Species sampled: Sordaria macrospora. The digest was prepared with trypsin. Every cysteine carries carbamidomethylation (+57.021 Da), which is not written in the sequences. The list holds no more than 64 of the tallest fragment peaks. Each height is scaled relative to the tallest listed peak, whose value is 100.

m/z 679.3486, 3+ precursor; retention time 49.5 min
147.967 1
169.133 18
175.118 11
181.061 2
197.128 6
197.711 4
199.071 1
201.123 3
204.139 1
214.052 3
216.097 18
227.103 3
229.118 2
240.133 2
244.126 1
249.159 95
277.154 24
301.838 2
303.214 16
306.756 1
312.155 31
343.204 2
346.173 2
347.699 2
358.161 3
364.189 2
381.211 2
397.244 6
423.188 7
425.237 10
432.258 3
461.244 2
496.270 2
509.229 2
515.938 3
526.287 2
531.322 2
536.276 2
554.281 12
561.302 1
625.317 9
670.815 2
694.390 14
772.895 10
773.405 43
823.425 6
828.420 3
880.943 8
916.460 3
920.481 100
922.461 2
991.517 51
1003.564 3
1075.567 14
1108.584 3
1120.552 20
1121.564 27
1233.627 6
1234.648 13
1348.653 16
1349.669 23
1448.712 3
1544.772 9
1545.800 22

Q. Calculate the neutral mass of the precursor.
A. Using (m/z − 1.00728) × 3, the mass is 2035.024 Da.

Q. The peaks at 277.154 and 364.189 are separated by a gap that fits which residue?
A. The spacing of 87.035 matches serine (S), whose residue mass is 87.032.

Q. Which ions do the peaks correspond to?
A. 175.118 = y1 +R; 303.214 = y2 +K; 432.258 = y3 +E; 531.322 = y4 +V; 694.390 = y5 +Y; 347.699 = y5^2; 823.425 = y6 +E; 920.481 = y7 +P; 991.517 = y8 +A; 496.270 = y8^2; 1120.552 = y9 +E; 1233.627 = y10 +L; 1348.653 = y11 +D; 1544.772 = y13 +PV; 772.895 = y13^2; 277.154 = b2 +YI; 364.189 = b3 +S; 916.460 = b8; 828.420 = y14-NH3^2; 346.173 = b3-H2O; 922.461 = b16-H2O^2; 249.159 = a2; 169.133 = int. PV-CO; 197.128 = int. PV; 201.123 = int. IS; 216.097 = int. SQ; 227.103 = int. PE; 229.118 = int. DL; 312.155 = int. PVD; 358.161 = int. DLE; 425.237 = int. PVDL; 554.281 = int. PVDLE; 625.317 = int. PVDLEA; 1121.564 = y9 13C

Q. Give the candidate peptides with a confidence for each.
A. YISQPVDLEAPEYVEKR
Estimated confidence: secure